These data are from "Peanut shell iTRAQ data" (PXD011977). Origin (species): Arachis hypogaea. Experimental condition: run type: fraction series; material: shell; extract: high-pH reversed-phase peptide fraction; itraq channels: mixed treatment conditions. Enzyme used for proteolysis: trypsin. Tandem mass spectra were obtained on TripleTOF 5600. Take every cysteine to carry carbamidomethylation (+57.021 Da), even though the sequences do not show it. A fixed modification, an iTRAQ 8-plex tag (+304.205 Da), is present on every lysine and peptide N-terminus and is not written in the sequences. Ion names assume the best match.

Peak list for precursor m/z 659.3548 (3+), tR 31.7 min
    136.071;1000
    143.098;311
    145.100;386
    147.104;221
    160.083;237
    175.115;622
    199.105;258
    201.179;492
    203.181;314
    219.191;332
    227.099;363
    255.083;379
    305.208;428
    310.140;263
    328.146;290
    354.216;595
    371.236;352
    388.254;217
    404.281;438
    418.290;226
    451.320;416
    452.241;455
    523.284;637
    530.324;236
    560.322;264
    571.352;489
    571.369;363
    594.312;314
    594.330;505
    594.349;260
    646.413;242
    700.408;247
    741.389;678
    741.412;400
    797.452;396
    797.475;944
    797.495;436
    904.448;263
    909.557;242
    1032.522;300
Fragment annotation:
y(3) 371.236
y(5) 571.352
y(6) 700.408
y(7) 797.452
b(1) 452.241
b(2) 523.284
b(3) 594.330
b(4) 741.389
b(5) 904.448
b(7) 1032.522
y(3)-NH3 354.216
b(3)-CH4SO 530.324
Rank 1: M[Oxidation]AAFYAGFPETVPVR (0.99)
Modified residues: oxidation on M1 | Elemental formula: C85[13C]7H138N21[15N]O24S | Theoretical neutral mass: 1975.0180 Da | Mass error: +12.4 ppm | Intensity explained: 33% | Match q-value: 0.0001 | Measured neutral mass: 1975.043 Da